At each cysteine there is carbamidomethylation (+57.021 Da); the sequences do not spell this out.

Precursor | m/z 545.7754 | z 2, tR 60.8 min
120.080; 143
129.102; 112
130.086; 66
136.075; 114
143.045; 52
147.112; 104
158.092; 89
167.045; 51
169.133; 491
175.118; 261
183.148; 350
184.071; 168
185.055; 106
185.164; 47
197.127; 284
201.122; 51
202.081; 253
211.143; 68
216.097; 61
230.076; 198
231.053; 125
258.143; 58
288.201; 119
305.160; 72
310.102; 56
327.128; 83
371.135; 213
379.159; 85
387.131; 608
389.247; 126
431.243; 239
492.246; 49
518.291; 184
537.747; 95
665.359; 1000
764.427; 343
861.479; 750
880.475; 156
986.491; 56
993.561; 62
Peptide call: NDPVFETLR [0.99]
Mass error: -8.5 ppm
Matched intensity: 61%
Cleavages seen: 7 of 8
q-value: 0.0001
Source protein: SH3 and cysteine-rich domain-containing protein 3 (Stac3, Q8BZ71)
Location: 169-177
Organism: Mus musculus
Ion assignments:
120.080; 143 imm(F)
129.102; 112 unassigned
130.086; 66 unassigned
136.075; 114 unassigned
143.045; 52 unassigned
147.112; 104 unassigned
158.092; 89 y1-NH3
167.045; 51 unassigned
169.133; 491 int PV-CO
175.118; 261 y1
183.148; 350 unassigned
184.071; 168 unassigned
185.055; 106 unassigned
185.164; 47 unassigned
197.127; 284 int PV
201.122; 51 unassigned
202.081; 253 a2
211.143; 68 unassigned
216.097; 61 unassigned
230.076; 198 b2
231.053; 125 unassigned
258.143; 58 unassigned
288.201; 119 y2
305.160; 72 unassigned
310.102; 56 b3-NH3
327.128; 83 b3
371.135; 213 unassigned
379.159; 85 unassigned
387.131; 608 unassigned
389.247; 126 y3
431.243; 239 y7++
492.246; 49 unassigned
518.291; 184 y4
537.747; 95 unassigned
665.359; 1000 y5
764.427; 343 y6
861.479; 750 y7
880.475; 156 unassigned
986.491; 56 unassigned
993.561; 62 unassigned

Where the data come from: Sample source (organism): Mus musculus. Sample conditions: strain: C57BL/6J; material: quadriceps muscle; extract: multiplexed kinase inhibitor bead enrichment. Digestion was done with trypsin. Spectra were acquired by HCD fragmentation; the instrument was Q Exactive HF.